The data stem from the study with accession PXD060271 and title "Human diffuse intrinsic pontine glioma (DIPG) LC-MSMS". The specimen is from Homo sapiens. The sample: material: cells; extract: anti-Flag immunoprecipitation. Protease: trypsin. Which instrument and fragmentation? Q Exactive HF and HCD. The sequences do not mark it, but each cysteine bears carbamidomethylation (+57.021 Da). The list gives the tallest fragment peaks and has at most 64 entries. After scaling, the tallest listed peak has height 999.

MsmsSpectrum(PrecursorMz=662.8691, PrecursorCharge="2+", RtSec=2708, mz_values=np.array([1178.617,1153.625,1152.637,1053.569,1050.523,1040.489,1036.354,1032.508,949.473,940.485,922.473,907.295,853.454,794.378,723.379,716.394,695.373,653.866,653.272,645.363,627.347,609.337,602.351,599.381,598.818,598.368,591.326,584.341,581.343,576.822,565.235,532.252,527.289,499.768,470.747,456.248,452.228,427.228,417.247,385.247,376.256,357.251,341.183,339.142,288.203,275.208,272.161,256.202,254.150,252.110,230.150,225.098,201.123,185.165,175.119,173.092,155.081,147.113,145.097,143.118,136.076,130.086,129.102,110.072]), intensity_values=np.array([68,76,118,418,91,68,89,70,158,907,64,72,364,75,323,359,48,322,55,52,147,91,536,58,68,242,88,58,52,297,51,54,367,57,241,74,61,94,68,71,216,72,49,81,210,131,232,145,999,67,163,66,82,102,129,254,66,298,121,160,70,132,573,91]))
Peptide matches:
1. ATVISHNPETKK - 99%
Mass error: +6.8 ppm
Intensity explained: 82%
Cleavages seen: 10 of 11
Protein match: Large ribosomal subunit protein uL2 (RPL8, P62917)
Location: 134-145
Precursor neutral mass: 1323.724 Da
Order not shown by the fragments: P8-E9
Peaks accounted for:
110.072  imm(H)
129.102  y1-H2O
130.086  y1-NH3
145.097  a2
147.113  y1
155.081  b2-H2O
173.092  b2
201.123  internal TV
225.098  internal SH
230.150  internal TK
252.110  internal HN
254.150  b3-H2O
272.161  b3
275.208  y2
339.142  internal SHN
357.251  a4
376.256  y3
385.247  b4
427.228  y7++
452.228  internal ISHN
456.248  internal PETK
470.747  y8++
527.289  y9++
576.822  y10++
581.343  a6
584.341  y5-H2O
591.326  b6-H2O
602.351  y5
609.337  b6
627.347  y11++
653.866  parent-H2O++
716.394  y6
723.379  b7
853.454  y7
922.473  y8-H2O
940.485  y8
949.473  b9
1032.508  b10-H2O
1050.523  b10
1053.569  y9
1152.637  y10
1178.617  b11